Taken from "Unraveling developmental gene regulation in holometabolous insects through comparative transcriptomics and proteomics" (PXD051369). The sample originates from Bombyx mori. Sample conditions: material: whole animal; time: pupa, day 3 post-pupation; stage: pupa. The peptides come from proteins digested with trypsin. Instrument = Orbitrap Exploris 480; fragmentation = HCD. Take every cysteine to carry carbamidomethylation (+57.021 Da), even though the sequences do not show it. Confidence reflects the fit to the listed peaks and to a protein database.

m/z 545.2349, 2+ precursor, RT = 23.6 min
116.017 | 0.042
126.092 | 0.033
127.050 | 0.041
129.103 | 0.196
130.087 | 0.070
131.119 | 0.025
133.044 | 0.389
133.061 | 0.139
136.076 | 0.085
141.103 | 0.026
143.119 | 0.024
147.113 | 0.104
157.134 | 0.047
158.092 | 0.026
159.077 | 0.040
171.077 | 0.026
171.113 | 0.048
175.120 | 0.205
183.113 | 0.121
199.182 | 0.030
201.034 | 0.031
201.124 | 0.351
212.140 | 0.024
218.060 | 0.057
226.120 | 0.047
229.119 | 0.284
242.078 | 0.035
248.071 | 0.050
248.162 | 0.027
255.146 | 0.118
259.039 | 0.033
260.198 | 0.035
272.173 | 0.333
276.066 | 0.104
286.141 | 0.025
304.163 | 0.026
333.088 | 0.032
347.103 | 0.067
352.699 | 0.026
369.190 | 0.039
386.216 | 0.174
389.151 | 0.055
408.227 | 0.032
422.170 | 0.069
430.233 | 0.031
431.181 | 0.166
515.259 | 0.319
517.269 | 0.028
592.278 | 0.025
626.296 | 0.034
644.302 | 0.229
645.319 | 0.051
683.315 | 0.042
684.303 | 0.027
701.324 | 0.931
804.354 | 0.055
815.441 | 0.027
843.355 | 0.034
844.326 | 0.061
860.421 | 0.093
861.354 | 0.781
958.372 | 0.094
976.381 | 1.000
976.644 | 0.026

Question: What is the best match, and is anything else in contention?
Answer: IDCGEENPR
Certainty: 0.99
Alternative assignments: none in contention

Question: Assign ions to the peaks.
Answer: 976.381 = y8, 701.324 = y6, 861.354 = y7, 133.044 = imm C(cam), 201.124 = a2, 272.173 = y2, 515.259 = y4, 229.119 = b2, 644.302 = y5, 175.120 = y1, 386.216 = y3, 431.181 = y7++, 255.146 = y2-NH3, 276.066 = DC internal, 958.372 = y8-H2O, 347.103 = CGE internal, 844.326 = y7-NH3, 218.060 = CG internal, 389.151 = b3, 248.071 = DC-CO internal, 683.315 = y6-H2O, 369.190 = y3-NH3, 626.296 = y5-H2O, 333.088 = DCG internal, 684.303 = y6-NH3, 158.092 = y1-NH3

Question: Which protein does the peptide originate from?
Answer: Endothelial-monocyte activating polypeptide II (692809, Q2F6A4), residues 166 to 174.

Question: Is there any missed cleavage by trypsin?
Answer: Zero missed sites.

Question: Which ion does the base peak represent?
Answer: m/z 976.381 = y8; the last 8 residues (DCGEENPR), charge 1+.

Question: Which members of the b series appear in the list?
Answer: b2 and b3.